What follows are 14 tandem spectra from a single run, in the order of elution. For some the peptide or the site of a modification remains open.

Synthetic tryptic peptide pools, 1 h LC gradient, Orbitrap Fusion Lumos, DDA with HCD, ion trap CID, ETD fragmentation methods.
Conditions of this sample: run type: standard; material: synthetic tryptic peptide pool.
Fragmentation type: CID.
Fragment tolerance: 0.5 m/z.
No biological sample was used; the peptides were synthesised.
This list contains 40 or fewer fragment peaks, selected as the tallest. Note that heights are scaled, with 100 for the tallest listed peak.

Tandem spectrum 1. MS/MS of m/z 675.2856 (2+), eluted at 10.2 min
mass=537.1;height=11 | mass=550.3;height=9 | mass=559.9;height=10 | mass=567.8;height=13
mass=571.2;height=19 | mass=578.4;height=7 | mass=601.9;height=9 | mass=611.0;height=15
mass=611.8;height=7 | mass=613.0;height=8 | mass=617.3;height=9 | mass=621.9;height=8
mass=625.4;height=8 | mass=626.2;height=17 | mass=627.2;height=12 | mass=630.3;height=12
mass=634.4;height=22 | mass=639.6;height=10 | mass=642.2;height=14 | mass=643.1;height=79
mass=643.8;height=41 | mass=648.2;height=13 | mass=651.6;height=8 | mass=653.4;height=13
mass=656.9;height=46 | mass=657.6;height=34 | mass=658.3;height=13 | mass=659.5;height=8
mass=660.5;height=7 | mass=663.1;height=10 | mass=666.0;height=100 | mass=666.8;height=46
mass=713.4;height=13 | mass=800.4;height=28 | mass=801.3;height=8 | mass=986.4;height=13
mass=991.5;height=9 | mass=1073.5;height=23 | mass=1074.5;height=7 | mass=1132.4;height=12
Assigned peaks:
y11 2+	537.1
b5	550.3
y5	571.2
y12 2+	601.9
y6	642.2
precursor-H2O 2+	666.0
y7	713.4
y8	800.4
y8 M+1	801.3
y10	986.4
y11	1073.5
y11 M+1	1074.5
b11	1132.4
Ranking: {"M[+15.9949]ESGESAASHEAK": "firm"}
Theoretical neutral mass: 1348.5565 Da
Intensity explained: 35%

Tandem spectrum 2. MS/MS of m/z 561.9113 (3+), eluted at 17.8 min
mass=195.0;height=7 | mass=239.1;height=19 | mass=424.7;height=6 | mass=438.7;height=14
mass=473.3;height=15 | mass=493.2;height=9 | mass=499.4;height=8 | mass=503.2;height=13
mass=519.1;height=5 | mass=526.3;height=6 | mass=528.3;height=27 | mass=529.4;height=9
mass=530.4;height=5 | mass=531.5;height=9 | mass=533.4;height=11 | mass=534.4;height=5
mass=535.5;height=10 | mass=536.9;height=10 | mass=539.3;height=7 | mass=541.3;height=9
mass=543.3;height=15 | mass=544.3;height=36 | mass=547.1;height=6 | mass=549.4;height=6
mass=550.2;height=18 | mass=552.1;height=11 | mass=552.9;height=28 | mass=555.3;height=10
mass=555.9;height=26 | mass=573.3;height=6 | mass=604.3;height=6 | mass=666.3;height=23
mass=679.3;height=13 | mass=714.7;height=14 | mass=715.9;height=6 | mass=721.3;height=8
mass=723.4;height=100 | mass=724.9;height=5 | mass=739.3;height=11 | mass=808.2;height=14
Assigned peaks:
b2	239.1
b8 2+	438.7
y7 2+	473.3
y4	493.2
b9 2+	503.2
y13 3+	528.3
b13 3+	536.9
b5	539.3
precursor-H2O 3+	555.9
y9 2+	573.3
y11 2+	666.3
y5	679.3
b7-H2O	721.3
y12 2+	723.4
b12 2+	724.9
b7	739.3
y6	808.2
Ranking: {"THNGESLHEWKEC[+57.0215]G": "firm"}
Theoretical neutral mass: 1682.7107 Da
Intensity explained: 57%

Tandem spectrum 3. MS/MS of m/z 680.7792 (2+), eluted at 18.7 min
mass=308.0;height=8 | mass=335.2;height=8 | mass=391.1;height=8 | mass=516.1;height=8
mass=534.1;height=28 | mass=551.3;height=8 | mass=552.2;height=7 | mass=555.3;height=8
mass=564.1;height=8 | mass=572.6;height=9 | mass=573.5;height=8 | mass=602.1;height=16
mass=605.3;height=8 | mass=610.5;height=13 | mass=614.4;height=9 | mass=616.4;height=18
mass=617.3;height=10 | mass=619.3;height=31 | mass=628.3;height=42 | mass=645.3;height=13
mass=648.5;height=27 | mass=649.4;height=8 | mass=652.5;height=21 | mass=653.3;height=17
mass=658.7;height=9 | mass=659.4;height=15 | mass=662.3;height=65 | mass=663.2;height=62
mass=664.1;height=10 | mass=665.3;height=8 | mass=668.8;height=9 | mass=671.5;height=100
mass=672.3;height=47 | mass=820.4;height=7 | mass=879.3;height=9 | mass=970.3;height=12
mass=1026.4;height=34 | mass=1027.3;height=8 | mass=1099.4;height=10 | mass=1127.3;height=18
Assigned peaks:
y3	335.2
b3	391.1
b4	551.3
b9 2+	564.1
b10 2+	628.3
precursor-H2O 2+	671.5
b7	879.3
y8	970.3
b8	1026.4
b8 M+1	1027.3
y9	1099.4
b9	1127.3
Ranking: {"C[+57.0215]TEC[+57.0215]EKAFTQS": "firm"}
Theoretical neutral mass: 1359.5435 Da
Intensity explained: 35%

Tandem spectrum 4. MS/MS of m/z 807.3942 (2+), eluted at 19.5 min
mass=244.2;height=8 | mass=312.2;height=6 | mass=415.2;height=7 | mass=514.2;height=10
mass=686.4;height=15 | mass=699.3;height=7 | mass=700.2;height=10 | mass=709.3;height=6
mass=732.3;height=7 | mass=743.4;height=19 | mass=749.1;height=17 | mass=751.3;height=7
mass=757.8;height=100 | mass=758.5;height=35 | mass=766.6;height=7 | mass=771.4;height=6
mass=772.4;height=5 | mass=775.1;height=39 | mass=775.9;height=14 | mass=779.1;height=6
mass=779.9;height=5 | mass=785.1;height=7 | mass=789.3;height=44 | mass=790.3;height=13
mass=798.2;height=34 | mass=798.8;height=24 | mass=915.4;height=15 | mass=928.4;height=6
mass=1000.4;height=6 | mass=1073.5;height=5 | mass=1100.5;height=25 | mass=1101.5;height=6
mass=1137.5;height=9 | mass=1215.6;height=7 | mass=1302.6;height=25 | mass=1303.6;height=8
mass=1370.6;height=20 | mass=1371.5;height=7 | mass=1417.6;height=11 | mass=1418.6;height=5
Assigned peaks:
y2	244.2
b3	312.2
b5	514.2
y6	686.4
b7	699.3
y13-H2O 2+	700.2
y13 2+	709.3
y14-H2O 2+	749.1
y14 2+	757.8
precursor-H2O 2+	798.2
y8	915.4
b9	928.4
y10	1100.5
y10 M+1	1101.5
y11	1215.6
y12	1302.6
y12 M+1	1303.6
b13	1370.6
b13 M+1	1371.5
y13	1417.6
y13 M+1	1418.6
Ranking: {"VPN[+0.9840]SDGQTQSQNLPK": "firm"}
Theoretical neutral mass: 1612.7693 Da
Intensity explained: 57%

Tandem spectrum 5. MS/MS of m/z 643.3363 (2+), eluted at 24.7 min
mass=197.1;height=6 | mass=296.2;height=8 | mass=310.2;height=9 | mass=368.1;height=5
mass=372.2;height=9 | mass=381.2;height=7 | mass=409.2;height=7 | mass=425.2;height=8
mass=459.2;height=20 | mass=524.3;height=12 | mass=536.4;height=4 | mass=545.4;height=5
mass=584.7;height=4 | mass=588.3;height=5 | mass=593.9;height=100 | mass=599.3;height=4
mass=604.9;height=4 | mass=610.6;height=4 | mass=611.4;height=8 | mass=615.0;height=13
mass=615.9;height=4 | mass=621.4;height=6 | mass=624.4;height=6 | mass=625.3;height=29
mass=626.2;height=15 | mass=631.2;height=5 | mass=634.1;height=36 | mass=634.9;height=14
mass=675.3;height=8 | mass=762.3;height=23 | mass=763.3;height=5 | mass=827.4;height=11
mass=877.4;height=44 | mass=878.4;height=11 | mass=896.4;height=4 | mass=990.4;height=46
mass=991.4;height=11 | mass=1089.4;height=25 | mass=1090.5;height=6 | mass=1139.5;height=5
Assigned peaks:
b2	197.1
b3	296.2
y3	372.2
a4	381.2
b4	409.2
y4	459.2
b5	524.3
y10-H2O 2+	536.4
y10 2+	545.4
y11-H2O 2+	584.7
y5	588.3
y11 2+	593.9
b6	611.4
precursor-H2O 2+	634.1
y6	675.3
y7	762.3
y7 M+1	763.3
b8	827.4
y8	877.4
y8 M+1	878.4
b9-H2O	896.4
y9	990.4
y9 M+1	991.4
y10	1089.4
y10 M+1	1090.5
b11	1139.5
Ranking: {"VPVLDSSESPQK": "firm"}
Theoretical neutral mass: 1284.6561 Da
Intensity explained: 78%

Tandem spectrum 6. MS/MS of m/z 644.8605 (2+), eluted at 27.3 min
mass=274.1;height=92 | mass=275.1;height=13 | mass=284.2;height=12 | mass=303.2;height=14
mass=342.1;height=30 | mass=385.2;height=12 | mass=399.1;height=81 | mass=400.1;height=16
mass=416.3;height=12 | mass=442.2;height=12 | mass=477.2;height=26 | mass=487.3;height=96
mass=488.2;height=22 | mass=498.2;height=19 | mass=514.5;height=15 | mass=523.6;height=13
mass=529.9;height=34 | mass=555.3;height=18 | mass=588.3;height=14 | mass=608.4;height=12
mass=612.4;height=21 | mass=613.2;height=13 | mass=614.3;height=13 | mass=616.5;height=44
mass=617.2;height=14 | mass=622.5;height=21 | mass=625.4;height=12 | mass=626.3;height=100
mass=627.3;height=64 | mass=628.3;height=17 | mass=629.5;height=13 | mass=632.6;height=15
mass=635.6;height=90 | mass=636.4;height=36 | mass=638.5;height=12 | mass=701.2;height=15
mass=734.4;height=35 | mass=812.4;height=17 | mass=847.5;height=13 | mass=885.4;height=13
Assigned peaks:
b4	442.2
y4	477.2
b5	555.3
y11 2+	588.3
b6-NH3	625.4
precursor-H2O 2+	635.6
y7	734.4
b8	812.4
y8	847.5
Ranking: {"LEQALSAVTTQK": "firm"}
Theoretical neutral mass: 1287.7034 Da
Intensity explained: 21%

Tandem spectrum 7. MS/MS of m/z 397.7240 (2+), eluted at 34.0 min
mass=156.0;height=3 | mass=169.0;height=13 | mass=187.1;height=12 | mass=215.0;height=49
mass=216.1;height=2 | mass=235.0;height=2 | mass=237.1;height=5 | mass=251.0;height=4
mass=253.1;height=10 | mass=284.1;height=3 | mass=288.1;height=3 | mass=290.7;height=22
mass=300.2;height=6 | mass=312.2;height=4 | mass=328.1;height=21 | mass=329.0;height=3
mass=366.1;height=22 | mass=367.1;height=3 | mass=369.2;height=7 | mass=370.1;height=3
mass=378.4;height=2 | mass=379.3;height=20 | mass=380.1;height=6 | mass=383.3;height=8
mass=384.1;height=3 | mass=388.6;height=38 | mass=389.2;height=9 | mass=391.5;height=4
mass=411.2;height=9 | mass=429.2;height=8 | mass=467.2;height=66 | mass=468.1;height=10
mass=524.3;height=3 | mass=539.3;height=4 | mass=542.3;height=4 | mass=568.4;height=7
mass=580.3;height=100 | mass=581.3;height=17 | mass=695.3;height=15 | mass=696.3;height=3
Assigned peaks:
y1	156.0
a2	187.1
b2	215.0
y2-H2O	235.0
y2	253.1
y5 2+	290.7
a3	300.2
b3	328.1
y3	366.1
y3 M+1	367.1
precursor-H2O 2+	388.6
b4-H2O	411.2
b4	429.2
y4	467.2
y4 M+1	468.1
b5-H2O	524.3
b5	542.3
y5	580.3
y5 M+1	581.3
y6	695.3
y6 M+1	696.3
Ranking: {"VDITLPH": "firm"}
Theoretical neutral mass: 793.4334 Da
Intensity explained: 80%

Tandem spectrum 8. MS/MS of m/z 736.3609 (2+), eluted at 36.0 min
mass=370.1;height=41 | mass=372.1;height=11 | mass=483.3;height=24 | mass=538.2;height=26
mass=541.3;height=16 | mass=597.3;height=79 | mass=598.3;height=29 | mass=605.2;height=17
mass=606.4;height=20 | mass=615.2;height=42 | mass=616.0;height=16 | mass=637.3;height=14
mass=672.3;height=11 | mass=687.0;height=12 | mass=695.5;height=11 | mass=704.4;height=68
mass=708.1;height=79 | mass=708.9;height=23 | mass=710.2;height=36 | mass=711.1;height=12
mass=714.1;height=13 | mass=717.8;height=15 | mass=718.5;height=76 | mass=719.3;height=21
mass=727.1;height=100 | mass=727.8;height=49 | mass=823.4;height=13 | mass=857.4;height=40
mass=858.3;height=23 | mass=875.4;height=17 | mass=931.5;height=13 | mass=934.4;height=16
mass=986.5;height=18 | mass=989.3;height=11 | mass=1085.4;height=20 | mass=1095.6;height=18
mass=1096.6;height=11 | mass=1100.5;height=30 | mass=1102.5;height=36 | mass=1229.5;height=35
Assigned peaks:
y3	370.1
b3	372.1
y4	483.3
y5	597.3
y10-H2O 2+	606.4
b5	615.2
b5 M+1	616.0
y6	710.2
y6 M+1	711.1
precursor-H2O 2+	727.1
y7	857.4
b7	875.4
y8	986.5
b8	989.3
b9-NH3	1085.4
y9	1100.5
b9	1102.5
y10	1229.5
Ranking: {"LEENEM[+15.9949]INLTLH": "firm"}
Theoretical neutral mass: 1470.7024 Da
Intensity explained: 51%

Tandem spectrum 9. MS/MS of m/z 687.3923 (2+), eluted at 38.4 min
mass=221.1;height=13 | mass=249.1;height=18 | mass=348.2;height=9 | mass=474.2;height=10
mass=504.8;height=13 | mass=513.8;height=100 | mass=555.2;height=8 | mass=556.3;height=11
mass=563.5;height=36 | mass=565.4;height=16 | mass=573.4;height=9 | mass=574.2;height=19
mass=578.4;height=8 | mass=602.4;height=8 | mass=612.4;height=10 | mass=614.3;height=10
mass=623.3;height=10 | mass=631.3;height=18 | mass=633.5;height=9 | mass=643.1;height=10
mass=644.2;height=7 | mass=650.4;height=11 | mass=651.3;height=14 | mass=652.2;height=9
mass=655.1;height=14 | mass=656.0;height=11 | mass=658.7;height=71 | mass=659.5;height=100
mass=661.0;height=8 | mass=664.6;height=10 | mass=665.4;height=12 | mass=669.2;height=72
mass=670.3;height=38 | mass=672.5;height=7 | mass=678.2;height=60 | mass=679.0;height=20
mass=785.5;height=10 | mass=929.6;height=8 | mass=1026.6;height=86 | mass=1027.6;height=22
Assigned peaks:
a2	221.1
b2	249.1
b3	348.2
a5	474.2
y10 2+	513.8
y11 2+	563.5
precursor-H2O 2+	678.2
y7	785.5
y9	929.6
y10	1026.6
y10 M+1	1027.6
Ranking: {"TFVPGSPQLTAKK": "good"}
Theoretical neutral mass: 1372.7715 Da
Intensity explained: 40%

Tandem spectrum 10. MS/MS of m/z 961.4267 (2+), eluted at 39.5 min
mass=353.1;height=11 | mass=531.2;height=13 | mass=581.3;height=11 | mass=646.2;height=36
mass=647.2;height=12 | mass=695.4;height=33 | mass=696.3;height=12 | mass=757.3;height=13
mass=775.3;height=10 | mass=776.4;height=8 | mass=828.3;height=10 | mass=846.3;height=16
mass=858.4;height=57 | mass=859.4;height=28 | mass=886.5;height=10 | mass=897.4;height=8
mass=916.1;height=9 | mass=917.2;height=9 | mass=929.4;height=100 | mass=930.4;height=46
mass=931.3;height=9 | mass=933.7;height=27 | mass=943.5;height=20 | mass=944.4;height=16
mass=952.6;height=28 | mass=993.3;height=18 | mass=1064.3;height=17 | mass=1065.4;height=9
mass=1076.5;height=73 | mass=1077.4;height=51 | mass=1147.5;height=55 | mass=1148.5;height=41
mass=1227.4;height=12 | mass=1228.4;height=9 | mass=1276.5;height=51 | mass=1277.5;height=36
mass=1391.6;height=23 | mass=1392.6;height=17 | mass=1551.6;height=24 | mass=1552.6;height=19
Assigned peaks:
b3-H2O	353.1
b4	531.2
y5	581.3
b5	646.2
b5 M+1	647.2
y6	695.4
y6 M+1	696.3
b6-H2O	757.3
b6	775.3
b7-H2O	828.3
b7	846.3
y7	858.4
y7 M+1	859.4
y8	929.4
y8 M+1	930.4
precursor-H2O 2+	952.6
b8	993.3
b9	1064.3
b9 M+1	1065.4
y9	1076.5
y9 M+1	1077.4
y10	1147.5
y10 M+1	1148.5
b10	1227.4
b10 M+1	1228.4
y11	1276.5
y11 M+1	1277.5
y12	1391.6
y12 M+1	1392.6
y13	1551.6
y13 M+1	1552.6
Ranking: {"C[+39.9949]KVC[+57.0215]DEAFAYNSYLAK": "fair"}

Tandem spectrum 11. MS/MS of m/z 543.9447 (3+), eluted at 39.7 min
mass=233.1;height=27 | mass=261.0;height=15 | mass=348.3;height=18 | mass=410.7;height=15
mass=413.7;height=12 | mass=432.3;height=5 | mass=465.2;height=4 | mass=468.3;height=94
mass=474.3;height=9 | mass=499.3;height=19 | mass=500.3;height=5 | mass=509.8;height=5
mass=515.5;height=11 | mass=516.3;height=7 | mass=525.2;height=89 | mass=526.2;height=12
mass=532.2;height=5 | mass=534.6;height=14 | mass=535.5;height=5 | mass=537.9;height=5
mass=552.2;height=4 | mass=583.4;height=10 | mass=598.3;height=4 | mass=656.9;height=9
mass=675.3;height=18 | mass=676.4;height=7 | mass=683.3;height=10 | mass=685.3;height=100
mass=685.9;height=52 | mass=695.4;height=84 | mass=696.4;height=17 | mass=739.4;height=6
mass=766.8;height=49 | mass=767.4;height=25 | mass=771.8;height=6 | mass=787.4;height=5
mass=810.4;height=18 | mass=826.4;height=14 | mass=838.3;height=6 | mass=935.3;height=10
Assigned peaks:
a2	233.1
b2	261.0
y6 2+	348.3
b7 2+	410.7
b4	465.2
b8 2+	468.3
y8 2+	474.3
y4	499.3
y4 M+1	500.3
y9 2+	509.8
precursor-H2O 3+	537.9
y10 2+	583.4
y5	598.3
y11 2+	656.9
b6	683.3
y12 2+	685.3
y6	695.4
y6 M+1	696.4
y13 2+	766.8
y7	810.4
b8	935.3
Ranking: {"PYGFFAHDPVNLPR": "firm"}
Theoretical neutral mass: 1628.8100 Da
Intensity explained: 63%

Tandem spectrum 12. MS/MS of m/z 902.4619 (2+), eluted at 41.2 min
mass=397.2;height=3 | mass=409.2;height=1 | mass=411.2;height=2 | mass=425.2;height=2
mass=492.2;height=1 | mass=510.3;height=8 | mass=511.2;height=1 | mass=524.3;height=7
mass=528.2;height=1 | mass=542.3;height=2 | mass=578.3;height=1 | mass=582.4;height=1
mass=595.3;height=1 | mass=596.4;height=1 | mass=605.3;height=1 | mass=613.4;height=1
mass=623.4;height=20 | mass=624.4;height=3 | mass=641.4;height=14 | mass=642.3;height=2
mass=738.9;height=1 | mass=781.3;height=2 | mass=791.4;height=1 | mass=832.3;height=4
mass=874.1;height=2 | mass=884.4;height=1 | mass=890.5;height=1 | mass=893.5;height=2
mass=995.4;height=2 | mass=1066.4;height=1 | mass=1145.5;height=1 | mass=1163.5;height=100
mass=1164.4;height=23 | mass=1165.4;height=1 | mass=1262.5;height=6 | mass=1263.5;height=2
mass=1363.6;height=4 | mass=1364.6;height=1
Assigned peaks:
b5-H2O	524.3
b5	542.3
b6-H2O	623.4
b6-H2O M+1	624.4
b6	641.4
b6 M+1	642.3
y6	781.3
b8-H2O	791.4
b9-H2O	890.5
precursor-H2O 2+	893.5
y10	1163.5
y10 M+1	1164.4
y11	1262.5
y11 M+1	1263.5
y12	1363.6
y12 M+1	1364.6
Ranking: {"VDLLTVPAVDTQM[+15.9949]ETR": "good"}
Theoretical neutral mass: 1802.9084 Da
Intensity explained: 82%

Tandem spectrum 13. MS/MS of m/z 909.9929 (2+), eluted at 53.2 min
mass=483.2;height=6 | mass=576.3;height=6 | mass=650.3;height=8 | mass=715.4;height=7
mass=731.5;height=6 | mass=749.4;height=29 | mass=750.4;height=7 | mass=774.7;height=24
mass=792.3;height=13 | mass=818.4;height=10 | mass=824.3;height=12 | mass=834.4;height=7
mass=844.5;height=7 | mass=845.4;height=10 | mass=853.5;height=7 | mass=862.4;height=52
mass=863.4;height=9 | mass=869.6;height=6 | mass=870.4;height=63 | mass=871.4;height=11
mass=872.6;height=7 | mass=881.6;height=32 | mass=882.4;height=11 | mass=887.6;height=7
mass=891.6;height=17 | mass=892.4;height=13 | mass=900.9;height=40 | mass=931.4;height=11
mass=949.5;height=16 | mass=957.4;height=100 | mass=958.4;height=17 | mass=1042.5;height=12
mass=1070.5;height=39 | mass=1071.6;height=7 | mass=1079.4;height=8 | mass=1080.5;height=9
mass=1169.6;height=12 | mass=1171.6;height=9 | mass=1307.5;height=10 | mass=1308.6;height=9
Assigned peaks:
y10-H2O 2+	576.3
b5	650.3
y12 2+	715.4
b6-H2O	731.5
b6	749.4
b6 M+1	750.4
a7	834.4
b7-H2O	844.5
y14 2+ or b7-NH3	845.4
b7	862.4
b7 M+1	863.4
y7	870.4
y7 M+1	871.4
precursor-H2O 2+	900.9
b8-H2O	931.4
b8	949.5
y8	957.4
y8 M+1	958.4
y9	1070.5
y9 M+1	1071.6
y10	1169.6
Ranking: {"EFIFLVLSPNQEVQR": "good"}
Theoretical neutral mass: 1817.9676 Da
Intensity explained: 68%

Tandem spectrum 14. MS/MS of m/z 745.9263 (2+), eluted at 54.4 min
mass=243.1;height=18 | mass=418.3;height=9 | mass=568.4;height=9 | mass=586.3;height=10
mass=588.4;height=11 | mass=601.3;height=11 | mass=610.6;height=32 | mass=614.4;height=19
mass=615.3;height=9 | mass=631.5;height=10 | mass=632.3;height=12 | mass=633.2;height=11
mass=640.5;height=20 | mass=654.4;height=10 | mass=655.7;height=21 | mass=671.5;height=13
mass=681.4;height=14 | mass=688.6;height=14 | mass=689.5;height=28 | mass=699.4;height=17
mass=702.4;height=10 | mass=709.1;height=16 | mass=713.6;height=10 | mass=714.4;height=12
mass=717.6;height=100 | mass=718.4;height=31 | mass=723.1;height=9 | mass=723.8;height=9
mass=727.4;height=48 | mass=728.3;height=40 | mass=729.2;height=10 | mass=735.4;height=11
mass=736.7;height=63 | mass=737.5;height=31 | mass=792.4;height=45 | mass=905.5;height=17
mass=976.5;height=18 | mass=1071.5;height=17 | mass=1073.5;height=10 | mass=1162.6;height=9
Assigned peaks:
y4	418.3
b6-H2O	568.4
b6	586.3
y6	588.4
b7-H2O	681.4
b7	699.4
y7	735.4
precursor-H2O 2+	736.7
y8	792.4
y9	905.5
y10	976.5
b11	1073.5
y11	1162.6
Ranking: {"ALGSWAIGFGISLAK": "good"}
Theoretical neutral mass: 1489.8293 Da
Intensity explained: 30%